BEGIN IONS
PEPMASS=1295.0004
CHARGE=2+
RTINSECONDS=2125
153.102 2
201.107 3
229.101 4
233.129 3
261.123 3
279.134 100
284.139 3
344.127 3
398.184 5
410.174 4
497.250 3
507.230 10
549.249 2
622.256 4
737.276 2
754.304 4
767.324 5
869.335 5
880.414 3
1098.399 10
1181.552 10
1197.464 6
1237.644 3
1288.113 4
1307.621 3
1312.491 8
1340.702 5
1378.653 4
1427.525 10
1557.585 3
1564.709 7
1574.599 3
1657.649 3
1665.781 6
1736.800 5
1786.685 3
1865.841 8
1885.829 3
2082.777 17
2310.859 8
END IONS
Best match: PYYTNDDNDVDDFTEYDPMPY
Confidence in the match: secure, 99%
Matched intensity: 73%
Bonds covered: 12 of 20
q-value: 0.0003
Precursor neutral mass: 2587.986 Da
Termini: one end was not made by the enzyme
Labelled peaks: 279.134 -> y2+, 410.174 -> y3+, 507.230 -> y4+, 622.256 -> y5+, 261.123 -> b2+, 754.304 -> b6+, 869.335 -> b7+, 1098.399 -> b9+, 1197.464 -> b10+, 1312.491 -> b11+, 1427.525 -> b12+, 1574.599 -> b13+, 2082.777 -> b17+, 2310.859 -> b19+, 737.276 -> b6-NH3+, 1557.585 -> b13-NH3+, 1657.649 -> b14-H2O+, 1786.685 -> b15-H2O+, 233.129 -> a2+, 201.107 -> internal PM-CO, 229.101 -> internal PM, 344.127 -> internal DPM

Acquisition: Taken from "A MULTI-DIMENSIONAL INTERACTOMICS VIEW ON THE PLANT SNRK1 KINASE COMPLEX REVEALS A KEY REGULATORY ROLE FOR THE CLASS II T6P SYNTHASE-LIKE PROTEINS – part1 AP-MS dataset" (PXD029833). Sample: Arabidopsis thaliana. Digestion enzyme: trypsin.